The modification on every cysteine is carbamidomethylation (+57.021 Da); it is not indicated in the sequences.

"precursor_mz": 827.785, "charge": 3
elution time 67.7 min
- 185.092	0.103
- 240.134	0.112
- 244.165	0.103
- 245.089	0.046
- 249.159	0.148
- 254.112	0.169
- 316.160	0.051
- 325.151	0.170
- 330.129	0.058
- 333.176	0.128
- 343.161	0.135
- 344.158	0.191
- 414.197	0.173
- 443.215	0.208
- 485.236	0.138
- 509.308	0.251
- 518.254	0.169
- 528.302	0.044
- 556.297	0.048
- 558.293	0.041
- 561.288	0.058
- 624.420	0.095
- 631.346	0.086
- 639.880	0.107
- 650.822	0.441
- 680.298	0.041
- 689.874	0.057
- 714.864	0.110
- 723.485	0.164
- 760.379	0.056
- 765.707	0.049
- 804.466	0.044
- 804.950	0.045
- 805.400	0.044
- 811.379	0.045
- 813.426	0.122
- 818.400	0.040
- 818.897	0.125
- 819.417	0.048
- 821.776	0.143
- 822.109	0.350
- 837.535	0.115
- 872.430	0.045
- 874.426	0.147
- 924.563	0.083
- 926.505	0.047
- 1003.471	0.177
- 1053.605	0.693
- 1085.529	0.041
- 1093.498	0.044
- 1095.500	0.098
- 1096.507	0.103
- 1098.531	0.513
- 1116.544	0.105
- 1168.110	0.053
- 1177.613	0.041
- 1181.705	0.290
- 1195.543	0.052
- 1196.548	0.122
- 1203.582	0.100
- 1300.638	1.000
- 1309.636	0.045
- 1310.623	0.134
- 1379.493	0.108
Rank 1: LRLQIVNSEKPSLENELGQGEK
Confidence: 99%
PTMs: none | Backbone bonds with an ion: 15 of 21 | Protein match: Myb/SANT-like DNA-binding domain-containing protein 4 (MSANTD4, Q8NCY6) | Protein positions: 264-285 | Precursor neutral mass: 2480.333 Da | Order not fixed by the main ion series: L1-I5, G18-Q19, G20-E21
Marked peaks:
* 333.18 = y3 +GEK
* 518.25 = y5 +GQ
* 631.35 = y6 +L
* 760.38 = y7 +E
* 874.43 = y8 +N
* 1003.47 = y9 +E
* 1116.54 = y10 +L
* 1203.58 = y11 +S
* 1300.64 = y12 +P
* 650.82 = y12++
* 714.86 = y13++ +K
* 624.42 = b5
* 723.49 = b6 +V
* 837.54 = b7 +N
* 924.56 = b8 +S
* 1053.61 = b9 +E
* 1181.71 = b10 +K
* 639.88 = b11++ +P
* 804.47 = b14++ +SLE
* 1168.11 = b21++
* 1098.53 = y10-H2O
* 821.78 = p-H2O+++
* 822.11 = p-NH3+++
* 185.09 = int(PS)
* 414.20 = int(NELG)

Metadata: The sample originates from Homo sapiens. Recorded for this sample: strain: U2OS; treatment: untreated; time: 0 h; extract: His10-SUMO-2 conjugate purification (denaturing). Enzyme: trypsin. Fragmentation: HCD.